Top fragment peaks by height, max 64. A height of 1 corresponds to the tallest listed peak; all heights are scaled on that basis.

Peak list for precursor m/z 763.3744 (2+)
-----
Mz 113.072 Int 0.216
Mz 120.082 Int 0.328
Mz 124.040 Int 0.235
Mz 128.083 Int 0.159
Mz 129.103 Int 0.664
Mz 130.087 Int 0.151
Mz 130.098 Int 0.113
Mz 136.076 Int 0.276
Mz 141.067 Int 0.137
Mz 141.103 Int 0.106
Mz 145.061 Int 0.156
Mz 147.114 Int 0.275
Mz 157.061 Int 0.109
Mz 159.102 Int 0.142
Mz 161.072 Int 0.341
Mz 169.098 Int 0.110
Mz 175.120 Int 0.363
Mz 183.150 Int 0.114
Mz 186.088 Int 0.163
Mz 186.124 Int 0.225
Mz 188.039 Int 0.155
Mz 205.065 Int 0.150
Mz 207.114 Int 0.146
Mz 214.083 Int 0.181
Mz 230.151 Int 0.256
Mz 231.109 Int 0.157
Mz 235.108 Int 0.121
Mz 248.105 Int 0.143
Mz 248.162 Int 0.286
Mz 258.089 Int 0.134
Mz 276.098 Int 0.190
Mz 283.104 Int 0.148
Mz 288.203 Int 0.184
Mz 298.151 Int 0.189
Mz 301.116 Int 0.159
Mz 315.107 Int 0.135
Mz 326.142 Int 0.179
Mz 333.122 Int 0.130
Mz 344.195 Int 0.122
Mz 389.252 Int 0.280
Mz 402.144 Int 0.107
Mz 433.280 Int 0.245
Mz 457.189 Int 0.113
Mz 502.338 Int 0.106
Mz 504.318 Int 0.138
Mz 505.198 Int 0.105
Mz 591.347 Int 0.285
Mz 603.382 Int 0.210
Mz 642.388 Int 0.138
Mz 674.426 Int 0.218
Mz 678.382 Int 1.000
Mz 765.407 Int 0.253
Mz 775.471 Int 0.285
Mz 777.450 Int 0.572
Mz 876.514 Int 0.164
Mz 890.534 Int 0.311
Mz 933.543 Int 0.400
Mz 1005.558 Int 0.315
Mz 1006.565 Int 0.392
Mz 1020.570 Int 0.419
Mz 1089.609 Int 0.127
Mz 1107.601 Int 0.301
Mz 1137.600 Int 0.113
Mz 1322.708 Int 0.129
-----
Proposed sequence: GM[+15.9949]GGAMDLVSSAK[+57.0215]TK
Match confidence: 80%
Also possible: GMGGAM[+15.9949]DLVSSAK[+57.0215]TK, probability 10%
From protein: Succinyl-CoA:3-ketoacid coenzyme A transferase 1, mitochondrial (OXCT1, P55809)
Precursor neutral mass: 1524.734 Da
Fragment assignments under the best match: 147.11 [y(1)], 248.16 [y(2)], 433.28 [y(3)], 504.32 [y(4)], 591.35 [y(5)], 678.38 [y(6)], 777.45 [y(7)], 890.53 [y(8)], 1005.56 [y(9)], 205.07 [b(2)], 129.10 [y(1)-H2O], 130.09 [y(1)-NH3], 230.15 [y(2)-H2O], 141.07 [b(2)-CH4SO], 457.19 [b(6)-CH4SO], 186.09 [internal GGA], 333.12 [internal M[+15.9949]GGA], 344.20 [internal SAK[+57.0215]], 1006.57 [y(9) isotope]

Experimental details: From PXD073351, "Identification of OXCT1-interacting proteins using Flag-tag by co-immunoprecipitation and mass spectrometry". Source organism: Homo sapiens. The digestion used trypsin. The instrument in this experiment was Q Exactive HF-X; ions were fragmented by HCD.